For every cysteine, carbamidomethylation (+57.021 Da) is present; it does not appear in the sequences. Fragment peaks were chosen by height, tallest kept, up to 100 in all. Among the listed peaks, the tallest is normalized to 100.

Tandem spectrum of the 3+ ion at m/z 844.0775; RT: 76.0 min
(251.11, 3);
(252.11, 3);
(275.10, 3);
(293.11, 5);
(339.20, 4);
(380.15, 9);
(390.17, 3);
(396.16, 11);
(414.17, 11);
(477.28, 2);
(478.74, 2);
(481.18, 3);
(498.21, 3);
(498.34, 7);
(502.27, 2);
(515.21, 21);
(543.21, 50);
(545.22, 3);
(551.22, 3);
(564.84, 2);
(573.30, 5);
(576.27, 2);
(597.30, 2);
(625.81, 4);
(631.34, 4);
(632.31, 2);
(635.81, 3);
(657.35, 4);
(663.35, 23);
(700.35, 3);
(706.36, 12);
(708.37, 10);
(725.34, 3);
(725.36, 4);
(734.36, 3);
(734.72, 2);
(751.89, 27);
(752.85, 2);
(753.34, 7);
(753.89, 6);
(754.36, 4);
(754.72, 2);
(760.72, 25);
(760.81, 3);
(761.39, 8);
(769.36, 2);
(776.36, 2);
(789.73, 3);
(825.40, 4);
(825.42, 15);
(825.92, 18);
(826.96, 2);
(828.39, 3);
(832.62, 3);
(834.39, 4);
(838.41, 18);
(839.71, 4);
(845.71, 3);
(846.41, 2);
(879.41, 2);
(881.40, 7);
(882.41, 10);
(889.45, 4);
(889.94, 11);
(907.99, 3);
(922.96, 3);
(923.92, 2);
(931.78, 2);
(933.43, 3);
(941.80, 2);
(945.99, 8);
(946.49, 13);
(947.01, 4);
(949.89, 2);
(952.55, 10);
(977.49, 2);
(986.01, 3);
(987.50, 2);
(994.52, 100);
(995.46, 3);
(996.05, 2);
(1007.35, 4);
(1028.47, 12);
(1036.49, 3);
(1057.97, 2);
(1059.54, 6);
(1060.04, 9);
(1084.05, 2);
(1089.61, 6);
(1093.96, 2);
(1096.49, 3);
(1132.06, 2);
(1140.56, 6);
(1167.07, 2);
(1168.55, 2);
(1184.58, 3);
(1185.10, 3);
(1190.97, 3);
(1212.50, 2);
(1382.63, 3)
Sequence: YSYEPLQFSPNDHPEVELPLR
Match confidence: high
Annotation:
* 251.11 = b2
* 275.10 = internal YE-H2O
* 293.11 = internal YE
* 339.20 = internal PLQ
* 396.16 = b3-H2O
* 414.17 = b3
* 498.34 = y4
* 515.21 = a4
* 543.21 = b4
* 573.30 = internal PLQFS
* 706.36 = y18(3+)
* 708.37 = y12(2+)
* 751.89 = y13(2+)
* 753.34 = b6
* 760.72 = y19(3+)
* 789.73 = y20(3+)
* 825.42 = y14(2+)
* 825.92 = y14(2+) isotope
* 838.41 = parent-NH3(3+)
* 881.40 = b7
* 889.45 = y15(2+)
* 945.99 = y16(2+)
* 946.49 = y16(2+) isotope
* 952.55 = y8
* 986.01 = y17-NH3(2+)
* 994.52 = y17(2+)
* 1028.47 = b8
* 1089.61 = y9
* 1132.06 = y19-NH3(2+)
* 1140.56 = y19(2+)

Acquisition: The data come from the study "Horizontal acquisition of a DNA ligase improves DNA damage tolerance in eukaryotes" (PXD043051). Sample organism: Adineta vaga. Recorded for this sample: material: whole animal soluble protein extract. Peptides were generated by digestion with trypsin. Instrument used: timsTOF Pro.